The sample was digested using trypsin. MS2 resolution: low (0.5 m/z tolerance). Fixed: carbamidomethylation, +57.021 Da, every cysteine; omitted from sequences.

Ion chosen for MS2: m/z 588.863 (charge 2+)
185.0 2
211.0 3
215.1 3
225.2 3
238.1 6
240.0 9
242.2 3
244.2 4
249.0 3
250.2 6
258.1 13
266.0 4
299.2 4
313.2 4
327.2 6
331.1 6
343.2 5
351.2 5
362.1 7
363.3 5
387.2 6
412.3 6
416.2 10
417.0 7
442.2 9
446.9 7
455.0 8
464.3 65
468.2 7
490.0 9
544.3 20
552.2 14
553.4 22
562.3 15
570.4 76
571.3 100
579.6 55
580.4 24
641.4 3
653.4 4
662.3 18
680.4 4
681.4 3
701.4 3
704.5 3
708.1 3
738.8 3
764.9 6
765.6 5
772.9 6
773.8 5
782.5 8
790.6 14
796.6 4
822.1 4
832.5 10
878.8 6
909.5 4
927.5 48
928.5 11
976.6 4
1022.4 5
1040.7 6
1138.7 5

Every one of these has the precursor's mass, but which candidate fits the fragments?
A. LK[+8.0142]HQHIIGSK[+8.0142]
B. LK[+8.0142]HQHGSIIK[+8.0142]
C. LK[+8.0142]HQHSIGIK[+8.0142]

A
b and y ion matches: 14 for A, 12 for B and 10 for C.

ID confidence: very strong
Peak assignments: 225.2: y2-NH3, 242.2: y2, 250.2: b2, 299.2: y3, 387.2: b3, 412.3: y4, 464.3: y8 2+, 579.6: parent-H2O 2+, 662.3: y6, 765.6: b6, 790.6: y7, 909.5: y8-H2O, 927.5: y8, 928.5: y8 M+1